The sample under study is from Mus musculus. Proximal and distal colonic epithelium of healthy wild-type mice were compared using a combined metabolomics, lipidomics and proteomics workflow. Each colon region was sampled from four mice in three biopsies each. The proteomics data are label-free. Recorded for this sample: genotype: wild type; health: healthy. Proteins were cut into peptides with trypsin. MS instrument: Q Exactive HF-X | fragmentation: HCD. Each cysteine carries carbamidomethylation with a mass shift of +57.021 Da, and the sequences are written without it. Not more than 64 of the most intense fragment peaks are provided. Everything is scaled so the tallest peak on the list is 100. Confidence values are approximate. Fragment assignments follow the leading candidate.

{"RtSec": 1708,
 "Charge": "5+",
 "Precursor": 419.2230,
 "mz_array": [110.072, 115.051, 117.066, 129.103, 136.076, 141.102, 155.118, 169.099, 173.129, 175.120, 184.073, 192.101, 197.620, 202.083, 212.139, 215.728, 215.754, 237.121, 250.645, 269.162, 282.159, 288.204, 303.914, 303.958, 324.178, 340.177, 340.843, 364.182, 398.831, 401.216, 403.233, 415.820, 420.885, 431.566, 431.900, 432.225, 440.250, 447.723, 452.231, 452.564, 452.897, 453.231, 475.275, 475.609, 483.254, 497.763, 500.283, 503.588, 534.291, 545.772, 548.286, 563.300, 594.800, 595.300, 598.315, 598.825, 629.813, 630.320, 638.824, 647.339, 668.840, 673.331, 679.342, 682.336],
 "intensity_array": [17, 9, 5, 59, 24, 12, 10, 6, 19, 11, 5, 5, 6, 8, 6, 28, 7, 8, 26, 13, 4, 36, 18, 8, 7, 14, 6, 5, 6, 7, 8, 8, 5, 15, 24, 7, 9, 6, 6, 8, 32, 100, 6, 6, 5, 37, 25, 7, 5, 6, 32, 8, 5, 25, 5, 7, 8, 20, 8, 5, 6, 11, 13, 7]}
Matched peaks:
| m/z | ion |
|---|---|
| 288.204 | y2 |
| 250.645 | y4++ |
| 595.300 | b10++ |
| 500.283 | y4 |
| 110.072 | immonium H |
| 175.120 | y1 |
| 673.331 | b12-H2O++ |
| 629.813 | b11-H2O++ |
| 638.824 | b11++ |
| 415.820 | parent-NH3^5 |
| 403.233 | y3 |
| 682.336 | b12++ |
| 475.609 | y13+++ isotope |
| 475.275 | y13+++ |
| 545.772 | b9++ |
| 483.254 | y4-NH3 |
| 364.182 | b9+++ |
Best hit: RQHSCPRPAVSSTKPDIR (confidence 99%)
Mods: only the fixed ones; Molecular formula: C86H146N32O27S; Error: +1.4 ppm; Explained intensity: 25%; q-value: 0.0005; Source protein: Nuclear cap-binding protein subunit 3 (Ncbp3, Q8BZR9); Residues: 469-486; Protein's organism: Mus musculus; Measured neutral mass: 2091.079 Da; Order taken from the database: R1-C5, P6-A9, T13-K14